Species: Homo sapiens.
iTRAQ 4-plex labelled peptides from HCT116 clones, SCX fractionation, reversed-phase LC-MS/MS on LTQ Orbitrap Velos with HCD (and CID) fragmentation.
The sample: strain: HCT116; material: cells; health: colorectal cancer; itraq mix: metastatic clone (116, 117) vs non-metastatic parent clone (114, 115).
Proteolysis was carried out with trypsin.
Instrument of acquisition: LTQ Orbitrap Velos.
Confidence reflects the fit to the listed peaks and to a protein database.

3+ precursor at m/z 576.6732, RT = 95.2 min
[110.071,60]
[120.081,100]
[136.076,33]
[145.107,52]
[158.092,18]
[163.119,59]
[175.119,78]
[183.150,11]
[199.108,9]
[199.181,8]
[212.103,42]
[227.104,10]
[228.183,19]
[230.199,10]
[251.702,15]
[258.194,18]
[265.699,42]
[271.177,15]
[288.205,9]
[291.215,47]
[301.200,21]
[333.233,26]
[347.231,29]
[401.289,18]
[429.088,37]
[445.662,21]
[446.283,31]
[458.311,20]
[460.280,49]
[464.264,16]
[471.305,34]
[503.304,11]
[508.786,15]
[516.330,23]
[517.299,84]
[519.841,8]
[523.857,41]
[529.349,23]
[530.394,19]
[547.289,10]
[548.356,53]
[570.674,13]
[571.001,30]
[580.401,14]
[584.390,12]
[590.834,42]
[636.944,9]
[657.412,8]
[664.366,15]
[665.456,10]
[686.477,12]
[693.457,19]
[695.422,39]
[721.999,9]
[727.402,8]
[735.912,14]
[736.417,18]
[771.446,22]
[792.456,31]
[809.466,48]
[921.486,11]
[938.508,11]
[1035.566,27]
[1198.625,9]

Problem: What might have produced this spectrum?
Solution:
1. (itraq4)-IK(itraq4)YPENFFLLR: 0.99

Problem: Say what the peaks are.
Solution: y1+ at 175.119; y2+ at 288.205; y3+ at 401.289; y4+ at 548.356; y5+ at 695.422; y6+ at 809.466; y7+ at 938.508; y8+ at 1035.566; y9+ at 1198.625; y10++ at 735.912; b1+ at 258.194; b2+ at 530.394; b2++ at 265.699; b3+ at 693.457; b3++ at 347.231; b5++ at 460.280; b6++ at 517.299; b7++ at 590.834; b8++ at 664.366; y1-NH3+ at 158.092; y2-NH3+ at 271.177; y7-NH3+ at 921.486; y10-NH3++ at 727.402; b6-NH3++ at 508.786; a1+ at 230.199; a3+ at 665.456; precursor-H2O+++ at 570.674; precursor-NH3+++ at 571.001; int PE-CO at 199.108; int PE at 227.104; imm. F at 120.081; imm. Y at 136.076; y10++ isotope at 736.417

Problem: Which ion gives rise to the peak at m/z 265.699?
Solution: m/z 265.699 represents b2++, namely the first 2 residues (IK), charge 2+.

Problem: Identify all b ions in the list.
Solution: b1, b2, b3, b5, b6, b7 and b8.

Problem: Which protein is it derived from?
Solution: Serine/threonine-protein phosphatase PP1-alpha catalytic subunit (PPP1CA, P62136), residues 112 to 122 (shared; other genes: 2).